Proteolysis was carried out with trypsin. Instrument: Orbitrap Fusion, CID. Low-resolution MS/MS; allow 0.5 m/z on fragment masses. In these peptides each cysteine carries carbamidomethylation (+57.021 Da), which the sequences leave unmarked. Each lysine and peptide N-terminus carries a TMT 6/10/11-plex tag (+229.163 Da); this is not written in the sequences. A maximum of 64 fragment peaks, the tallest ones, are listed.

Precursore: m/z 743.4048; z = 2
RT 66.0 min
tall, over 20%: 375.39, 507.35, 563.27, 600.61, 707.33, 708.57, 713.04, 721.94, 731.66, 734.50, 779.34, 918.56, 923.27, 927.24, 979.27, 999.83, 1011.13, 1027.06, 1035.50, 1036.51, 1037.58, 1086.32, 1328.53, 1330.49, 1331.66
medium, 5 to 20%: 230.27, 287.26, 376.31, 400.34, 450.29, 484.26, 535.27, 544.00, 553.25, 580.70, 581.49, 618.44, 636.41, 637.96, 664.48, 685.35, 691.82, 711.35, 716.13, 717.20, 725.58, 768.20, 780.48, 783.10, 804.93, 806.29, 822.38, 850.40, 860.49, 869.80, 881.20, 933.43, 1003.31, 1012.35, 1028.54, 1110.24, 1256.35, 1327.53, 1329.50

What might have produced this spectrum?
GLYTDAEMK
Conf.: confident

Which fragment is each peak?
707.33 y4; 779.34 b5; 600.61 y8++; 507.35 y2; 734.50 precursor-H2O++; 979.27 b7; 923.27 y6; 1086.32 y7; 563.27 b3; 544.00 y7++; 664.48 b4; 400.34 b2; 822.38 y5; 636.41 y3; 535.27 a3; 850.40 b6; 780.48 b5 iso1; 287.26 b1

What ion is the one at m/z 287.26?
The ion at m/z 287.26 is b1, corresponding to the first residue (G), charge 1+.

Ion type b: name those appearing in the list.
b1, b2, b3, b4, b5, b6 and b7.

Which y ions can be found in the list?
y2, y3, y4, y5, y6, y7 and y8.

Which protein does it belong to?
TRAF3-interacting protein 1 (TRAF3IP1, Q8TDR0), residues 51 to 59.